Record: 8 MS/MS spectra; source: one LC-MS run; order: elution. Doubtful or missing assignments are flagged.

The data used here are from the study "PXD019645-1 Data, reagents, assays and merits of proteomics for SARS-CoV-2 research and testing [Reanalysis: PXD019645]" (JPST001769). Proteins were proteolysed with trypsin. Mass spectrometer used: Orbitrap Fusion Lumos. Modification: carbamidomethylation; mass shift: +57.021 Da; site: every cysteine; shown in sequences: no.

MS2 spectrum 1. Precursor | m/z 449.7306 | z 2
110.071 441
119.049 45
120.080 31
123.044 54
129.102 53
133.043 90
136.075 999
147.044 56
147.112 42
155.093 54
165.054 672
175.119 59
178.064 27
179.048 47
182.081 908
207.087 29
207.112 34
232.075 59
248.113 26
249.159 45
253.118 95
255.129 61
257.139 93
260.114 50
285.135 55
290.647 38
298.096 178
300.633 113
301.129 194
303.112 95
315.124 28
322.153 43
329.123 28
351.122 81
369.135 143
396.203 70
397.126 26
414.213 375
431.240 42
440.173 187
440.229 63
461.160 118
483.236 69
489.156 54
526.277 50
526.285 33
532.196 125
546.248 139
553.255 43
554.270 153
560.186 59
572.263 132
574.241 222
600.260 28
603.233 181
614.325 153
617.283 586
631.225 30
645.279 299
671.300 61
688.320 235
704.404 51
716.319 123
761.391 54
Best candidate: unidentified
Observed mass: 897.447 Da

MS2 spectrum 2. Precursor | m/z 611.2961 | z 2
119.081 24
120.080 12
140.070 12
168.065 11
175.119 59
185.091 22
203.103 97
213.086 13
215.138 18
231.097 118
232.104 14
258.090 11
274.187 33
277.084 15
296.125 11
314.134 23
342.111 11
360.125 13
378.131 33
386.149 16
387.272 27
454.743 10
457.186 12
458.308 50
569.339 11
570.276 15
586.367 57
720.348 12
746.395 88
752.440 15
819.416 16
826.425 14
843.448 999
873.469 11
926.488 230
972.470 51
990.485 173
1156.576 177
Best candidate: none found
Observed mass: 1220.578 Da

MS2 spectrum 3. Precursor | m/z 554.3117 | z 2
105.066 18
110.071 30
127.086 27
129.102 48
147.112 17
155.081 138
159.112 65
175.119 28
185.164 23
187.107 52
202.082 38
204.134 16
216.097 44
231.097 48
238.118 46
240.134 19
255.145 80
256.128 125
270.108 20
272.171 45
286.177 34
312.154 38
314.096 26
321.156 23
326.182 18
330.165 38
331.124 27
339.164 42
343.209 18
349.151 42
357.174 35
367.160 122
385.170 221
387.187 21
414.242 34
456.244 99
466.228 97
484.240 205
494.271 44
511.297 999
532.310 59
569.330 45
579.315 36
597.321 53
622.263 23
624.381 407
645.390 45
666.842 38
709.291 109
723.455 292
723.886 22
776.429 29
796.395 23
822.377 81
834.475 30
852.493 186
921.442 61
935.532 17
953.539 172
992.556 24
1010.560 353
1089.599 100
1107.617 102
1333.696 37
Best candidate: no peptide assigned
Observed mass: 1106.609 Da

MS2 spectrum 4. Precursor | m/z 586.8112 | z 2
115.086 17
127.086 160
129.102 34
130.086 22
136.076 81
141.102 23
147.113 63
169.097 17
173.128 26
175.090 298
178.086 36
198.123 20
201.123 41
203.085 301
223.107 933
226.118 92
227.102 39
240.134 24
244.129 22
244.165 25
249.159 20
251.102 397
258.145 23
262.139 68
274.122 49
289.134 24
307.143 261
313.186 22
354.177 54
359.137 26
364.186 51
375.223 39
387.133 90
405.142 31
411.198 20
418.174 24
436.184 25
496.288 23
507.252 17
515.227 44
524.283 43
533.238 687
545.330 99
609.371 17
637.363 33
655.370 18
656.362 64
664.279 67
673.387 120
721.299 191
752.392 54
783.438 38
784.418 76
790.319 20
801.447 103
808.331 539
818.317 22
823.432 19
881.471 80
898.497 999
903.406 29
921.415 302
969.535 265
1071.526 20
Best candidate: none found
Observed mass: 1171.608 Da

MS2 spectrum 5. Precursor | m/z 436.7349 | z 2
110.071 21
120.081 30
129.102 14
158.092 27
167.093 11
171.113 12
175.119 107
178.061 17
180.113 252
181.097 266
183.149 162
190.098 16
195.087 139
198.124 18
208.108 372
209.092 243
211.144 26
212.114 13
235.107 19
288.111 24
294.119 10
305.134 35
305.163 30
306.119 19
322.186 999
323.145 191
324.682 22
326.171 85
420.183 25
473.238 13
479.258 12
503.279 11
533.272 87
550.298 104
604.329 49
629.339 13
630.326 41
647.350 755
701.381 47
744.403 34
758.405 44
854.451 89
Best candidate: QPPIDFR [fairly confident]
Explained intensity: 70%
Observed mass: 871.455 Da
Annotation: immonium F 120.081, y1-NH3+ 158.092, y1+ 175.119, internal PI-CO 183.149, a2+ 198.124, b2-H2O+ 208.108, b2-NH3+ 209.092, internal PI 211.144, b3-H2O+ 305.163, y2+ 322.186, internal PID 326.171, y3-NH3+ 420.183, internal PIDF 473.238, b5-H2O+ 533.272, y4+ 550.298, y5-H2O+ 629.339, y5-NH3+ 630.326, y5+ 647.350, y6+ 744.403

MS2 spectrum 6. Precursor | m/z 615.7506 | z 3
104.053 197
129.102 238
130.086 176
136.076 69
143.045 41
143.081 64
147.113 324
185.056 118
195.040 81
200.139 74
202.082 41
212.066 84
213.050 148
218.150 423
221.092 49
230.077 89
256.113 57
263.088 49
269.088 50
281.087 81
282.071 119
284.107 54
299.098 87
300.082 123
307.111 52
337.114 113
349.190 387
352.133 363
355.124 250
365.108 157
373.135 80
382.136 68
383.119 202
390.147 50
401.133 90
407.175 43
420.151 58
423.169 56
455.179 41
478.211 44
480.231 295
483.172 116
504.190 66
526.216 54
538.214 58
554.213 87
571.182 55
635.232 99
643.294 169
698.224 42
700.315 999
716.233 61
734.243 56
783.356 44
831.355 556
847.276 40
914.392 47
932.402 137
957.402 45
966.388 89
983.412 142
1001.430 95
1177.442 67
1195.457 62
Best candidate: unidentified
Observed mass: 1844.230 Da

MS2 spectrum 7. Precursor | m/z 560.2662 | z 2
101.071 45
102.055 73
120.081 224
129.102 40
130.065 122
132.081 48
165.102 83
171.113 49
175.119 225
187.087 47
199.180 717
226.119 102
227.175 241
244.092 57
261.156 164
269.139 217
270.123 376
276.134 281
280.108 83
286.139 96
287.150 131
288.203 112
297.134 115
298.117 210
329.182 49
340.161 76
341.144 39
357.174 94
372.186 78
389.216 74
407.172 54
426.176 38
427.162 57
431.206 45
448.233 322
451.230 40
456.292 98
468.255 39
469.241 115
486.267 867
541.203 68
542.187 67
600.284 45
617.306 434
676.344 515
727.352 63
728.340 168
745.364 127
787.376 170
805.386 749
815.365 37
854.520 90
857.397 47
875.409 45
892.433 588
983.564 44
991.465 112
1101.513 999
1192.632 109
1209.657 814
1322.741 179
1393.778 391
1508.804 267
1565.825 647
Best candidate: QWEDLCLR [fairly confident]
Explained intensity: 24%
Observed mass: 1118.518 Da
Annotation: a1+ 101.071, immonium E 102.055, y1+ 175.119, a2+ 287.150, y2+ 288.203, b2-H2O+ 297.134, b2-NH3+ 298.117, b3-H2O+ 426.176, b3-NH3+ 427.162, y3-NH3+ 431.206, y3+ 448.233, b4-H2O+ 541.203, b4-NH3+ 542.187, y5+ 676.344, y6-H2O+ 787.376, y6+ 805.386, y7+ 991.465
Likely also present: LGDALPEEIREPALR (3+, m/z 560.31): b2+ 171.113, b3+ 286.139, b4+ 357.174, y4+ 456.292, y7+ 854.520, y8+ 983.564, y10+ 1209.657, y11+ 1322.741, y12+ 1393.778, y13+ 1508.804, y14+ 1565.825

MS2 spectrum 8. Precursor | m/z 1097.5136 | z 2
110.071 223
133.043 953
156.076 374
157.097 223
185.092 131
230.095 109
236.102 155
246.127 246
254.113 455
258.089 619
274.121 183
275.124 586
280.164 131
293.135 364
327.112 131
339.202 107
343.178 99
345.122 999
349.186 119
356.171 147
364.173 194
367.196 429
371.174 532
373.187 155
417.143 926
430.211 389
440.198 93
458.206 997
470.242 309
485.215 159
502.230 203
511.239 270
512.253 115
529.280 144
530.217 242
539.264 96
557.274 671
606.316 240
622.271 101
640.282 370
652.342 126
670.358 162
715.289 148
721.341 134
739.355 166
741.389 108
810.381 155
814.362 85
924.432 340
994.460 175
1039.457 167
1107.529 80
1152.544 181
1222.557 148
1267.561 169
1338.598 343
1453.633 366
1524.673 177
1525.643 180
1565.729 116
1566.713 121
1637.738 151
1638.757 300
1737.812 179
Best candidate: unidentified
Observed mass: 2193.013 Da